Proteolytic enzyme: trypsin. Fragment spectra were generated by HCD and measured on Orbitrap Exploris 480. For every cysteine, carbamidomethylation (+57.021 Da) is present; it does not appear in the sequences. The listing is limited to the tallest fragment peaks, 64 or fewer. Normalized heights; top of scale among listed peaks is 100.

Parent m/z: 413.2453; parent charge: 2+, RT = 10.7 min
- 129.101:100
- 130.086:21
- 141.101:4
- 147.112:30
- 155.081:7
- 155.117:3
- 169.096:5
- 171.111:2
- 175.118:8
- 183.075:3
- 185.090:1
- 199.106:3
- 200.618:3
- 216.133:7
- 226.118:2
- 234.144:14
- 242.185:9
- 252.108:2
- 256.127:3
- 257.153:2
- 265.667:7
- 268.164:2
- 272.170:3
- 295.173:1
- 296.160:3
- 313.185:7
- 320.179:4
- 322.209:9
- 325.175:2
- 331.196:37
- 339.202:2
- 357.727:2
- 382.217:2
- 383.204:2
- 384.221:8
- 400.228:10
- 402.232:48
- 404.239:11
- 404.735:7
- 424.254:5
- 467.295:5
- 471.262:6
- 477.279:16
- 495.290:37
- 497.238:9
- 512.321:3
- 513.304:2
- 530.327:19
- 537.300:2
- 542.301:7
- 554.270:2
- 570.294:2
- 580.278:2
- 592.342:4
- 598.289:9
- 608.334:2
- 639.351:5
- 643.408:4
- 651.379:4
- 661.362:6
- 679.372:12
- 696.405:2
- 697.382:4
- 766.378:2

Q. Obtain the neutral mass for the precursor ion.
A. First m/z − 1.00728, then × 2: 824.476 Da.

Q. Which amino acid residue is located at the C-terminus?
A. Lysine (K)

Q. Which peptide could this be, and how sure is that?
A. [-18.0106]-EALKAPSK
Reliability: highly likely

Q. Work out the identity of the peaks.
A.
* 129.101 = y1-H2O
* 402.232 = y4
* 495.290 = b5
* 331.196 = y3
* 147.112 = y1
* 130.086 = y1-NH3
* 530.327 = y5
* 477.279 = b5-H2O
* 234.144 = y2
* 679.372 = b7
* 404.239 = prec-H2O 2+
* 242.185 = internal LK
* 322.209 = y6 2+
* 384.221 = y4-H2O
* 155.081 = a2
* 265.667 = y5 2+
* 313.185 = y3-H2O
* 216.133 = y2-H2O
* 661.362 = b7-H2O
* 169.096 = internal AP
* 467.295 = a5
* 424.254 = b4
* 592.342 = b6
* 141.101 = internal AP-CO
* 643.408 = y6
* 651.379 = a7
* 512.321 = y5-H2O
* 296.160 = b3
* 183.075 = b2
* 256.127 = internal APS
* 257.153 = y5-NH3 2+
* 268.164 = a3
* 357.727 = y7 2+
* 513.304 = y5-NH3
* 185.090 = internal PS

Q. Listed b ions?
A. b2, b3, b4, b5, b6 and b7.

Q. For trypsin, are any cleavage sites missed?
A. Count: 1. Location: after K4.

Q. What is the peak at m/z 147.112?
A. m/z 147.112, ion y1, the last residue (K), charge 1+.

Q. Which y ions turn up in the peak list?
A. y1, y2, y3, y4, y5, y6 and y7.